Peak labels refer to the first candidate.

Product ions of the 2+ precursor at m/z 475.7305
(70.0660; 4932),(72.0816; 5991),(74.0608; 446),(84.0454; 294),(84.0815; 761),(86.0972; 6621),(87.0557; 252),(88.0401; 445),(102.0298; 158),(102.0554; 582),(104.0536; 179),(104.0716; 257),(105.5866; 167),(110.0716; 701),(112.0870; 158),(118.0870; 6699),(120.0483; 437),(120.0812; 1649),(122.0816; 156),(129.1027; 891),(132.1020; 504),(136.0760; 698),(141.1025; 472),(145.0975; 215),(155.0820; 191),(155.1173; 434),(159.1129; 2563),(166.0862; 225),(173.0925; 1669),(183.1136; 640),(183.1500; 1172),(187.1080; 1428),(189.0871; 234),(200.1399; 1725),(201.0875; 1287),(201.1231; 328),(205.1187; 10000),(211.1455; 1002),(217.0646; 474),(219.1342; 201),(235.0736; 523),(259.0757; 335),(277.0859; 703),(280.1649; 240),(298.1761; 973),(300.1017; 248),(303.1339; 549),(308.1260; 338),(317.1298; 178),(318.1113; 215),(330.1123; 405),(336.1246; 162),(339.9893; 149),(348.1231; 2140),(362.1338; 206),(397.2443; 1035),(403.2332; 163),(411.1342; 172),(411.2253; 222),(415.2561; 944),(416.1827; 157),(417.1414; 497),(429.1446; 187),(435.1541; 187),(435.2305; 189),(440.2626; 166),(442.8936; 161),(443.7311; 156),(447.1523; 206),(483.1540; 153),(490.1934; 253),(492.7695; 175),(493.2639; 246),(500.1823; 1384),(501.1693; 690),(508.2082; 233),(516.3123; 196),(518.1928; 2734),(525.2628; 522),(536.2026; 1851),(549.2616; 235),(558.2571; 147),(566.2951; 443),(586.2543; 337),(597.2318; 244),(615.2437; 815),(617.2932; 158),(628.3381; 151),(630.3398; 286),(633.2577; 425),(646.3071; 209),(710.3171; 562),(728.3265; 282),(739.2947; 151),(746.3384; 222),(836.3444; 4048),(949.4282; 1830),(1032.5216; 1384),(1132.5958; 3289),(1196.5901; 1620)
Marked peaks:
70.07,imm P
72.08,imm V
74.06,imm T
84.05,imm E-H2O
86.10,imm L/I
102.06,imm E
104.05,imm M
118.09,y1
173.09,a2
183.11,internal LS-H2O
183.15,internal PL-CO
187.11,y2-H2O
189.09,internal ST
201.09,b2
201.12,internal LS
205.12,y2
211.15,internal PL
217.06,internal M(+15.99)S-H2O
235.07,internal M(+15.99)S
259.08,internal EM(+15.99)-H2O
277.09,internal EM(+15.99)
280.16,internal PLS-H2O
298.18,internal PLS
318.11,internal M(+15.99)ST-H2O
330.11,b3-H2O
336.12,internal M(+15.99)ST
348.12,b3
397.24,y4-H2O
415.26,y4
417.14,b4-H2O
435.15,b4
443.73,parent-CH4SO^2
508.21,a5
518.19,b5-H2O
536.20,b5
615.24,b6-H2O
633.26,b6
728.33,b7-H2O
746.34,b7
Best hit: AEM(+15.99)STPLSV
P(correct): 0.99
Molecular formula: C39H67N9O16S | Calculated monoisotopic mass: 949.4426 Da | Explained intensity: 63% | Cleavages seen: 7 of 8 | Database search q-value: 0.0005 | From protein: Receptor-interacting serine/threonine-protein kinase 1 (RIPK1, Q13546) | Position in protein: 106-114 | Stretches of unproven order: A1-E2

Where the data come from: The sample material stems from Homo sapiens. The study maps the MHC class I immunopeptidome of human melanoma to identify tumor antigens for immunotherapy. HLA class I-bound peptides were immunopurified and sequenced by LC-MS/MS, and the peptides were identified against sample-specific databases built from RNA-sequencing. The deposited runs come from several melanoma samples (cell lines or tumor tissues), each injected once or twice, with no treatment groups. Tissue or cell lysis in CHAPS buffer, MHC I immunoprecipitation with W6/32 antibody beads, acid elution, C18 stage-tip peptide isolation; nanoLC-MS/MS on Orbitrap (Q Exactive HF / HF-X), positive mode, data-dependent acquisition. Sample conditions: extract: MHC class I immunoprecipitated peptides. The peptides were analyzed without enzymatic digestion.